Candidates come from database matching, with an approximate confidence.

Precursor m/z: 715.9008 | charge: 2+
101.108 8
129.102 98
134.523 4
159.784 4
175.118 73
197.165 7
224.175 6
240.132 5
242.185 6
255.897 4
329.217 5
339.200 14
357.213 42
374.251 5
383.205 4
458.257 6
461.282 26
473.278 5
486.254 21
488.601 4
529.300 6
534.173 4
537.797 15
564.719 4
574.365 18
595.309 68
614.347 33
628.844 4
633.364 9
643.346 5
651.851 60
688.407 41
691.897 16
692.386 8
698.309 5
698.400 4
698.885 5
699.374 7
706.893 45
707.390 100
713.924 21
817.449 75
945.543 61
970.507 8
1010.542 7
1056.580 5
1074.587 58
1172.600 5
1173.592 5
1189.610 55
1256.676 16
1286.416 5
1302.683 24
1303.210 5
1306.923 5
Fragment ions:
mz,ion
101.11,a1
175.12,y1
224.18,b2-H2O
242.19,b2
329.22,a3
339.20,b3-H2O
357.21,b3
374.25,y3
458.26,a4
461.28,y4
473.28,y8^2
486.25,b4
537.80,y9^2
574.37,y5
595.31,y10^2
614.35,b5
628.84,b11^2
651.85,y11^2
688.41,y6
706.89,precursor-H2O^2
707.39,precursor-NH3^2
817.45,y7
945.54,y8
970.51,b8
1056.58,y9-H2O
1074.59,y9
1189.61,y10
1256.68,b11
Match: KLDEKENLSAKR
Confidence: 0.99
Modifications: none
Calculated mass: 1429.7889 Da
Precursor error: -1.3 ppm
Explained intensity: 76%
Species: Homo sapiens
Observed mass: 1429.787 Da
Order not fixed by the main ion series: A10-K11

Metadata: Derived from Homo sapiens. Experimental condition: extract: whole proteome; method: triplex SILAC (light/medium/heavy), basic reversed-phase fractionation, Q Exactive; silac mix: light lenalidomide 1 uM, medium lenalidomide 10 uM, heavy DMSO; fraction: 09. Digest: trypsin. Tandem mass spectra were obtained by HCD.